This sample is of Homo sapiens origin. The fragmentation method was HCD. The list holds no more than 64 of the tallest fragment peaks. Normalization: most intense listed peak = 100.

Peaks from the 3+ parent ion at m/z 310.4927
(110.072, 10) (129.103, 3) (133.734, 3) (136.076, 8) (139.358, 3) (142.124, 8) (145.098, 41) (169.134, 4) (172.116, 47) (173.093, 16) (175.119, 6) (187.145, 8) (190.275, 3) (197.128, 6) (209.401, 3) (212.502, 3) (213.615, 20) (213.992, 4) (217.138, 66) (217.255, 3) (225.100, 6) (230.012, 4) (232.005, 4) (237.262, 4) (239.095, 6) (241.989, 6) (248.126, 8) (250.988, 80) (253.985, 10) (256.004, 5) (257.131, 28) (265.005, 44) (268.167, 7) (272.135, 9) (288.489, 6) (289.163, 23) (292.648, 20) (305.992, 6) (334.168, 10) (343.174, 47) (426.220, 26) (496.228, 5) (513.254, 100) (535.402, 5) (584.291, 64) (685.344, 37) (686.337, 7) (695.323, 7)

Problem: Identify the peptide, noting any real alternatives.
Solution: {"MITASHNR": 0.99}

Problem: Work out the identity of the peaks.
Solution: 513.254 -> y4+, 217.138 -> a2+, 584.291 -> y5+, 343.174 -> y6++, 145.098 -> internal TA-CO, 685.344 -> y6+, 257.131 -> y4++, 426.220 -> y3+, 289.163 -> y2+, 292.648 -> y5++, 213.615 -> y3++, 173.093 -> internal TA, 334.168 -> y6-H2O++, 110.072 -> imm(H), 272.135 -> y2-NH3+, 248.126 -> y4-H2O++, 175.119 -> y1+, 225.100 -> internal SH, 496.228 -> y4-NH3+

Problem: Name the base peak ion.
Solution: That peak, m/z 513.254, is y4+: the last 4 residues (SHNR), charge 1+.